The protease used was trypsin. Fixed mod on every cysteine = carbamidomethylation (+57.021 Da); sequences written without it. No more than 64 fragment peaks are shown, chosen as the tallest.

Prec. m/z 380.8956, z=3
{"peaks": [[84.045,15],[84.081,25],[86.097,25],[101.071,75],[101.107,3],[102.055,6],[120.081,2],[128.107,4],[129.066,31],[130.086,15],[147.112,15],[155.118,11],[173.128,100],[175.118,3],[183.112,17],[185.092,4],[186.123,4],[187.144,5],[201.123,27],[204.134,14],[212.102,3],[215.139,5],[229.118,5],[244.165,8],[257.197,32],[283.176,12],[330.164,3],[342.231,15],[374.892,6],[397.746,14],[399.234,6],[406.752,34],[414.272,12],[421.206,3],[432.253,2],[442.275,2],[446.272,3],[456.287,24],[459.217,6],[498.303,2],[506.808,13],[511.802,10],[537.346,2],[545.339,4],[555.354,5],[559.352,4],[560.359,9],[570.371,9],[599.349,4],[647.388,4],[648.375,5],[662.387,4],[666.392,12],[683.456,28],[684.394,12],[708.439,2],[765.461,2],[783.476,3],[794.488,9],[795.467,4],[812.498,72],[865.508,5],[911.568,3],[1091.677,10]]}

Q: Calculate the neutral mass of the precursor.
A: 1139.665 Da, where the mass equals 3 times (m/z − 1.00728).

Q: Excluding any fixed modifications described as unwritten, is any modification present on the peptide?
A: The answer is no.

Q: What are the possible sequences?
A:
1. GATVELRPLGK	near certain, 99%

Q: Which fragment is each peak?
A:
m/z 84.045: immonium E-H2O
m/z 84.081: immonium K-NH3
m/z 86.097: immonium L/I
m/z 101.071: a2
m/z 101.107: immonium K
m/z 102.055: immonium E
m/z 129.066: b2
m/z 130.086: y1-NH3
m/z 147.112: y1
m/z 173.128: int. TV-CO
m/z 183.112: int. TV-H2O
m/z 186.123: y2-H2O
m/z 201.123: int. TV
m/z 204.134: y2
m/z 212.102: b3-H2O
m/z 229.118: int. VE
m/z 330.164: int. TVE
m/z 342.231: y6++
m/z 374.892: precursor-H2O+++
m/z 397.746: y7-H2O++
m/z 399.234: int. ELR
m/z 406.752: y7++
m/z 414.272: y4
m/z 456.287: y8++
m/z 498.303: y9-NH3++
m/z 506.808: y9++
m/z 570.371: y5
m/z 683.456: y6
m/z 794.488: y7-H2O
m/z 795.467: y7-NH3
m/z 812.498: y7
m/z 911.568: y8

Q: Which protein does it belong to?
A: Peptidase M20 dimerisation domain-containing protein (SMACR_06937, A0A8S8ZS56), residues 114 to 124.

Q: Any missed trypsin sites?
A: Count: 0.

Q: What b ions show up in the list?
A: b2.